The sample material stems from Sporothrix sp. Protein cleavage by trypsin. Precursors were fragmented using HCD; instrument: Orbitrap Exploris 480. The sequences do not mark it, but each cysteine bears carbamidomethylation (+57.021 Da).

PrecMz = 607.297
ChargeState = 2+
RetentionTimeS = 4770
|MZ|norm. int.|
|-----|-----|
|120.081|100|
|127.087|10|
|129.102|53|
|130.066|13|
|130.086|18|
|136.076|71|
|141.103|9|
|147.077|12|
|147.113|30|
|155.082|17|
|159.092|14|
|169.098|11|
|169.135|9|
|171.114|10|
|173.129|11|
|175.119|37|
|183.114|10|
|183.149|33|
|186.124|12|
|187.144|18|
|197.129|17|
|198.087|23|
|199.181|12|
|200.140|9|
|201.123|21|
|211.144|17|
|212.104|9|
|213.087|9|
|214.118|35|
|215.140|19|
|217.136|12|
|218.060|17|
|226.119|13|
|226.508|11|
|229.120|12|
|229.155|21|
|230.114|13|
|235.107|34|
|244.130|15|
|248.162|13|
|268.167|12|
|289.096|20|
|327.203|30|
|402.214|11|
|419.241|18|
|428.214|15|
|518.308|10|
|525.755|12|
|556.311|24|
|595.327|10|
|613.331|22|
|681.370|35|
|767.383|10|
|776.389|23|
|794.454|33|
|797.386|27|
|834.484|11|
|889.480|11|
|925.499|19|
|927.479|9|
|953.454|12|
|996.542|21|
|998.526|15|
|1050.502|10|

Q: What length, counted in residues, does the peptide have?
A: A total of 10 residues.

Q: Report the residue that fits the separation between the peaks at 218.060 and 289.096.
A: The separation is 71.036, consistent with alanine (A) at residue mass 71.037.

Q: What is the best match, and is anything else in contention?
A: GCAMLYVPFR
How sure: 99%

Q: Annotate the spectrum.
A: 120.081 immonium F, 136.076 immonium Y, 175.119 y1, 218.060 b2, 289.096 b3, 402.214 y3-NH3, 419.241 y3, 518.308 y4, 681.370 y5, 794.454 y6, 925.499 y7, 996.542 y8

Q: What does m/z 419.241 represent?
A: m/z 419.241 is assigned as y3, that is, the last 3 residues (PFR), charge 1+.

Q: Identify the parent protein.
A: Aminotransferase class V domain-containing protein (SEUCBS140593_009329, A0ABP0CVH6, Sporothrix eucalyptigena), residues 251 to 260; number of other genes with the same peptide: 2.

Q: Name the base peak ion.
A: The ion immonium F accounts for m/z 120.081: the immonium ion of phenylalanine.

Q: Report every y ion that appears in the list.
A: y1, y3, y4, y5, y6, y7 and y8.